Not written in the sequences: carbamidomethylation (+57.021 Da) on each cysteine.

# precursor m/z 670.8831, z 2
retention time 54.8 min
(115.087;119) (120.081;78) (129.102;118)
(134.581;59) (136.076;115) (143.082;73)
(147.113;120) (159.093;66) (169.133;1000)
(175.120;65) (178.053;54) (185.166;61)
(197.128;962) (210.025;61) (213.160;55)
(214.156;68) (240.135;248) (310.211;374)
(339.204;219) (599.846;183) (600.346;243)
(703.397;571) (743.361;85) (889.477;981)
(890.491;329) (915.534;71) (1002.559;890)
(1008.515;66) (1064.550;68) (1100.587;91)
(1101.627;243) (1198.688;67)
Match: AAPVLWSQEVLK
Conf.: very strong
Modified residues: none
Error: +1.2 ppm
Matched intensity: 85%
Order taken from the database: S7-L11
Marked peaks: 147.113 y1 +K; 703.397 y6; 889.477 y7 +W; 1002.559 y8 +L; 1101.627 y9 +V; 1198.688 y10 +P; 599.846 y10²⁺; 143.082 b2 +AA; 240.135 b3 +P; 339.204 b4 +V; 129.102 y1-H2O; 1064.550 b10-NH3; 115.087 a2; 169.133 PV-CO internal; 185.166 VL-CO internal; 197.128 PV internal; 213.160 VL internal; 310.211 PVL internal; 159.093 imm(W); 600.346 y10²⁺ iso1

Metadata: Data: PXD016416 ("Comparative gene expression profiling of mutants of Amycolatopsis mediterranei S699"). The biological material was derived from Amycolatopsis mediterranei S699. Recorded for this sample: material: cells. Proteins were proteolysed with trypsin. Instrument: Q Exactive.